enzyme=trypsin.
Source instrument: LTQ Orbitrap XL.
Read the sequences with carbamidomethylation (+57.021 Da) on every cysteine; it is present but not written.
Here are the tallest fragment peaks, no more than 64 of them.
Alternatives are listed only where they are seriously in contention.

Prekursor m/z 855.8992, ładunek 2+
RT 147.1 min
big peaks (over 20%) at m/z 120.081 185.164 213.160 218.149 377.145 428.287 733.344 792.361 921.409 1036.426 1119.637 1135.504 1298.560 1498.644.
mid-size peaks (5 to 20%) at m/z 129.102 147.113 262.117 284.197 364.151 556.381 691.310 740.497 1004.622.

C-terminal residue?
R, arginine.

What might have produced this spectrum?
1) VLAEYVDETGSEWGR, probability 99%

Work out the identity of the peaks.
a2 = 185.164, b2 = 213.160, b3 = 284.197, int. AEY = 364.151, y6 = 691.310, y7 = 792.361, y8 = 921.409, y9 = 1036.426, y10 = 1135.504, y11 = 1298.560, y13 = 1498.644
Looks chimeric with: FNDTLDTYALKPLAK [z=2] - y1 = 147.113, y2 = 218.149, b2 = 262.117, b3 = 377.145, y4 = 428.287, y5 = 556.381, y7 = 740.497, y10 = 1119.637